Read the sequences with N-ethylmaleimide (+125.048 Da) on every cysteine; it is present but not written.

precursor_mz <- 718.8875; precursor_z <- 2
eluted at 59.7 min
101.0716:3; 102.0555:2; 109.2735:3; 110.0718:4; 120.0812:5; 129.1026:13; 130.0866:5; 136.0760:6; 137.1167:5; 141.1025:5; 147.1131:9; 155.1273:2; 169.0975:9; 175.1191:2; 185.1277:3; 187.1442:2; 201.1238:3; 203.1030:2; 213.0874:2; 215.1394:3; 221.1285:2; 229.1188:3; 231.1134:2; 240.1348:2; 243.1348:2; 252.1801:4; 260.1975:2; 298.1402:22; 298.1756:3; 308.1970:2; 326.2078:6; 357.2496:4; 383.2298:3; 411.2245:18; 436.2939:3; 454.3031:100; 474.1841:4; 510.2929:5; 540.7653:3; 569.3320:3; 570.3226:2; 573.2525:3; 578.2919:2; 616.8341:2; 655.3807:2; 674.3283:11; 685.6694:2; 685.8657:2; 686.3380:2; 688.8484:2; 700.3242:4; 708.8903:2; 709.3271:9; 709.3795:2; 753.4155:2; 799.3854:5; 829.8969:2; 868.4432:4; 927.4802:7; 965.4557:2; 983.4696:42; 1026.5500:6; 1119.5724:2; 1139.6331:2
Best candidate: (+26.02)-AAEIVKDDDPPIK
Match confidence: 85%
Modifications: an acetaldehyde adduct on the N-terminus | Calculated monoisotopic mass: 1435.7559 Da | Explained intensity: 73% | Cleavages seen: 11 of 12 | Measured neutral mass: 1435.760 Da
Annotation:
101.0716:3 [unknown]; 102.0555:2 [imm(E)]; 109.2735:3 [unknown]; 110.0718:4 [unknown]; 120.0812:5 [unknown]; 129.1026:13 [y1-18]; 130.0866:5 [y1-17]; 136.0760:6 [unknown]; 137.1167:5 [unknown]; 141.1025:5 [a2]; 147.1131:9 [y1]; 155.1273:2 [unknown]; 169.0975:9 [b2]; 175.1191:2 [unknown]; 185.1277:3 [unknown]; 187.1442:2 [unknown]; 201.1238:3 [unknown]; 203.1030:2 [unknown]; 213.0874:2 [DP internal]; 215.1394:3 [EI-28 internal]; 221.1285:2 [unknown]; 229.1188:3 [unknown]; 231.1134:2 [unknown]; 240.1348:2 [unknown]; 243.1348:2 [EI internal]; 252.1801:4 [unknown]; 260.1975:2 [y2]; 298.1402:22 [b3]; 298.1756:3 [unknown]; 308.1970:2 [PPI internal]; 326.2078:6 [unknown]; 357.2496:4 [y3]; 383.2298:3 [a4]; 411.2245:18 [b4]; 436.2939:3 [y4-18]; 454.3031:100 [y4]; 474.1841:4 [KDDD internal]; 510.2929:5 [b5]; 540.7653:3 [b10^2]; 569.3320:3 [y5]; 570.3226:2 [y10^2]; 573.2525:3 [unknown]; 578.2919:2 [unknown]; 616.8341:2 [unknown]; 655.3807:2 [unknown]; 674.3283:11 [unknown]; 685.6694:2 [unknown]; 685.8657:2 [unknown]; 686.3380:2 [unknown]; 688.8484:2 [unknown]; 700.3242:4 [unknown]; 708.8903:2 [unknown]; 709.3271:9 [unknown]; 709.3795:2 [unknown]; 753.4155:2 [b7]; 799.3854:5 [y7]; 829.8969:2 [unknown]; 868.4432:4 [b8]; 927.4802:7 [y8]; 965.4557:2 [b9-18]; 983.4696:42 [b9]; 1026.5500:6 [y9]; 1119.5724:2 [unknown]; 1139.6331:2 [y10]

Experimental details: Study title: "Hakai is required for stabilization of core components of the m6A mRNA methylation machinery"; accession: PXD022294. Species sampled: Drosophila melanogaster. Experimental condition: strain: S2R+; material: cells; silac mix: Hakai knockdown (heavy) vs lacZ control knockdown (light), forward. Proteins were proteolysed with trypsin. MS2 spectra: HCD, acquired on Q Exactive Plus.